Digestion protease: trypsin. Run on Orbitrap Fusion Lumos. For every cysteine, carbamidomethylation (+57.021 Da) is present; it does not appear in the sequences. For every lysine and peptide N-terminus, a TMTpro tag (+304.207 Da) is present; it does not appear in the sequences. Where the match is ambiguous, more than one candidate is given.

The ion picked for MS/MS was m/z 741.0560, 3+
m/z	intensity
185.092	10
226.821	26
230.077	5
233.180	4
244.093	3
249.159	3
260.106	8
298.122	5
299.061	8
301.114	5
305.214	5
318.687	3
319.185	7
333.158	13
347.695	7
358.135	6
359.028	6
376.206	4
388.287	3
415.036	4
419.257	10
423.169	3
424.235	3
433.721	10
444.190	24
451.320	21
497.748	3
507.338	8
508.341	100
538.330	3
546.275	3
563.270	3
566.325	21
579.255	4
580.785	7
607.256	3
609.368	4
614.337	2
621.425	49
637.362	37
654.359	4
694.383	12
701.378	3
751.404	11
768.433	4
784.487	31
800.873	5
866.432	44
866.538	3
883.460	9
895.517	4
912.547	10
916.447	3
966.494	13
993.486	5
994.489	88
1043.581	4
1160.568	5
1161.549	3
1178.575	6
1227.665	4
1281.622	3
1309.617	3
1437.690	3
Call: NFAGGDQPSMQYIGK [very strong, 99%]
PTMs: only the fixed ones | Formula: C86[13C]14H155N21[15N]4O29S | Precursor error: -1.5 ppm | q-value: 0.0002 | Stretches of unproven order: P8-S9
Fragment matches:
y1 451.320
y2 508.341
y3 621.425
y4 784.487
y5 912.547
y6 1043.581
y8 1227.665
y8²⁺ 614.337
b1 419.257
b2 566.325
b3 637.362
b4 694.383
b5 751.404
b6 866.432
b7 994.489
b9 1178.575
b10 1309.617
y5-NH3 895.517
b9-H2O 1160.568
b9-NH3 1161.549
a2 538.330
a3 609.368
a7 966.494
a10 1281.622
PS internal 185.092
GGD internal 230.077
DQ internal 244.093
MQ internal 260.106
GDQ internal 301.114
FAGG internal 333.158
GGDQ internal 358.135
MQY internal 423.169
QPSM internal 444.190
PSMQY internal 607.256
tag ion 305.214